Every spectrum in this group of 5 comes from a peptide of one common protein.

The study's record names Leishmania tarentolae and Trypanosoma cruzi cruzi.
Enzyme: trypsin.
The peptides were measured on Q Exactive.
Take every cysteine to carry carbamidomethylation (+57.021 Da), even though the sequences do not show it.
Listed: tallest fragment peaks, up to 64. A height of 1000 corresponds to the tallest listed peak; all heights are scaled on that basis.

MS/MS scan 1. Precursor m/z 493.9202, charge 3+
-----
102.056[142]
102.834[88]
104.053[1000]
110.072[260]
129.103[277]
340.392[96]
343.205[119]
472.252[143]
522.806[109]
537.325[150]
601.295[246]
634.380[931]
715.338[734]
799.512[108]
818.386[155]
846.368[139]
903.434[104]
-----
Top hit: RSVEENMPHRPK (almost certain, 99%)
Peaks accounted for: imm. M at 104.053; y5 at 634.380; b6 at 715.338; y1-18 at 129.103; imm. H at 110.072; b5 at 601.295; a7 at 818.386; y4 at 537.325; b4 at 472.252; imm. E at 102.056; b7 at 846.368; b3 at 343.205

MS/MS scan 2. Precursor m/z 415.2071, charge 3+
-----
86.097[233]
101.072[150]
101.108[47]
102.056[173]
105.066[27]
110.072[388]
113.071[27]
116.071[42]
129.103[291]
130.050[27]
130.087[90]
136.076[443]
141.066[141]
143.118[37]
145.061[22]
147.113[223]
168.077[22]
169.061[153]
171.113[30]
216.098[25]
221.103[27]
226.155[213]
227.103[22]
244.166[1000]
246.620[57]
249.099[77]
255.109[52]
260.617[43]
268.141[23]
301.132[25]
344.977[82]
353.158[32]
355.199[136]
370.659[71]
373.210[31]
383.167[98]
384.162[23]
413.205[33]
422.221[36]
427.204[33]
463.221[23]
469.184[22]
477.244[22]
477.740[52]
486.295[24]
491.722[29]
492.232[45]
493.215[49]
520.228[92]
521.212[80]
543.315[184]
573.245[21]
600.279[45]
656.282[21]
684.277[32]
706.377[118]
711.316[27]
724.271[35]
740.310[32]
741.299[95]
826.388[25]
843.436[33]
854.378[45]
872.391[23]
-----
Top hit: QGSQHYGLEPK (almost certain, 99%)
Peaks accounted for: y2 at 244.166; imm. Y at 136.076; imm. H at 110.072; y1-18 at 129.103; imm. L/I at 86.097; y1 at 147.113; y2-18 at 226.155; y5 at 543.315; imm. E at 102.056; b2-17 at 169.061; a1 at 101.072; y3-18 at 355.199; y6 at 706.377; b4-18 at 383.167; b7-17 at 741.299; b5-18 at 520.228; y1-17 at 130.087; b5-17 at 521.212; b7-18(2+) at 370.659; b3-18 at 255.109; y8-17(2+) at 477.740; imm. K at 101.108; b8-17 at 854.378; b5-18(2+) at 260.617; int. GL-28 at 143.118; y7(2+) at 422.221; b8-18(2+) at 427.204; y7 at 843.436; b6-17 at 684.277; b7-18 at 740.310; int. SQH at 353.158; y3 at 373.210; int. GL at 171.113; b9-18(2+) at 491.722; int. HY at 301.132; int. SQ at 216.098; y4 at 486.295; int. YGLE at 463.221; y8-18(2+) at 477.244; b2-18 at 168.077; int. EP at 227.103; int. GS at 145.061

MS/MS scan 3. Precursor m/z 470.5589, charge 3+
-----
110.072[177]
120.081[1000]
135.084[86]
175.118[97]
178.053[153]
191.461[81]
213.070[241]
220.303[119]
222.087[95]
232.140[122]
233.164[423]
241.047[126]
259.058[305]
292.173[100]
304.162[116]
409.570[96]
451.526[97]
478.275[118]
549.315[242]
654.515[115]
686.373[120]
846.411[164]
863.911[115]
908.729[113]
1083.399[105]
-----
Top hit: LFDSTCHAVFGR (almost certain, 99%)
Peaks accounted for: imm. F at 120.081; a2 at 233.164; y5 at 549.315; imm. H at 110.072; y7 at 846.411; y2 at 232.140; y6 at 686.373; y4 at 478.275; int. VFG at 304.162; y1 at 175.118

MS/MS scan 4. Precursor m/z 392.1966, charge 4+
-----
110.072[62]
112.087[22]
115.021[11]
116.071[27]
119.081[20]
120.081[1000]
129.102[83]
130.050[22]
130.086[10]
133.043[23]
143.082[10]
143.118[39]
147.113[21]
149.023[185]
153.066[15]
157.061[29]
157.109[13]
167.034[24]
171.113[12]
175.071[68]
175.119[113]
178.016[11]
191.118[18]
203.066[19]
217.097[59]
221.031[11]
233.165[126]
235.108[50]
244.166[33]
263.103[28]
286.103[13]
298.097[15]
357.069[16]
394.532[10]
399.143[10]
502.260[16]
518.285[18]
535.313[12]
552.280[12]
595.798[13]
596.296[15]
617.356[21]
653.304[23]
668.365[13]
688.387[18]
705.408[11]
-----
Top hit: LFDSTCHAVFGRR (almost certain, 99%)
Peaks accounted for: imm. F at 120.081; a2 at 233.165; y1 at 175.119; int. DS-28 at 175.071; imm. H at 110.072; int. FD-28 at 235.108; int. AV-28 at 143.118; int. FD at 263.103; y11(2+) at 653.304; imm. C(cam) at 133.043; imm. R-17 at 112.087; y5-17 at 617.356; int. DS at 203.066; y4-17 at 518.285; y6-17 at 688.387; y10(2+) isotope at 596.296; int. CH at 298.097; y10(2+) at 595.798; y1-18 at 157.109; int. AV at 171.113; y9(2+) at 552.280; y4 at 535.313; y6 at 705.408; y3(3+) at 130.086; int. TCH at 399.143

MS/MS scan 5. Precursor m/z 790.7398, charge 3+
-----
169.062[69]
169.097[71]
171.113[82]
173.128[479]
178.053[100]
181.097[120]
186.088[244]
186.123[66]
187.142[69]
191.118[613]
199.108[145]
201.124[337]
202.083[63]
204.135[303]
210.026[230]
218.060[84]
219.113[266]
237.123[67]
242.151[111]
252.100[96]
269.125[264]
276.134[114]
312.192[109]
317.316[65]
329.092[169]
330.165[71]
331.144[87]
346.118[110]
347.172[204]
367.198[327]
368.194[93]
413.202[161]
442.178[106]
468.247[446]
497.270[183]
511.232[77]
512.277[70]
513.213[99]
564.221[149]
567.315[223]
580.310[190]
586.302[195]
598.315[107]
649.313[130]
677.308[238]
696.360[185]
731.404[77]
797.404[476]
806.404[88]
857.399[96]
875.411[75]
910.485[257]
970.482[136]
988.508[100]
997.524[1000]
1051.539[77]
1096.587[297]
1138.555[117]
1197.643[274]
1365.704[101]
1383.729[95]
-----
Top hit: AFQGCLPTIGQTVSLTEVTYGK (almost certain, 99%)
Peaks accounted for: y9 at 997.524; a2 at 191.118; int. TV-28 at 173.128; y7 at 797.404; y4 at 468.247; int. TV at 201.124; y3 at 367.198; y2 at 204.135; y10 at 1096.587; y11 at 1197.643; b2 at 219.113; y8 at 910.485; int. QG at 186.088; b6 at 677.308; y5 at 567.315; b3 at 347.172; y6 at 696.360; int. PTIGQ at 497.270; b5 at 564.221; int. PT at 199.108; b9-18 at 970.482; a6 at 649.313; int. PT-18 at 181.097; int. FQ at 276.134; int. QGC at 346.118; int. LPT at 312.192; y13-17 at 1365.704; b8-18 at 857.399; int. GCL at 331.144; int. GC at 218.060; int. IG at 171.113; b8 at 875.411; int. TEV at 330.165; y2-18 at 186.123

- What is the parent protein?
  Ribosomal protein L2, putative (LtaPh_0802700, A0A640KEJ0, Leishmania tarentolae).

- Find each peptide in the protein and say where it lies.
  QGSQHYGLEPK (70-80), AFQGCLPTIGQTVSLTEVTYGK (247-268), LFDSTCHAVFGR (313-324), LFDSTCHAVFGRR (313-325), RSVEENMPHRPK (339-350).

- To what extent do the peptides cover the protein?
  Of 427 residues, they cover 58 (14%).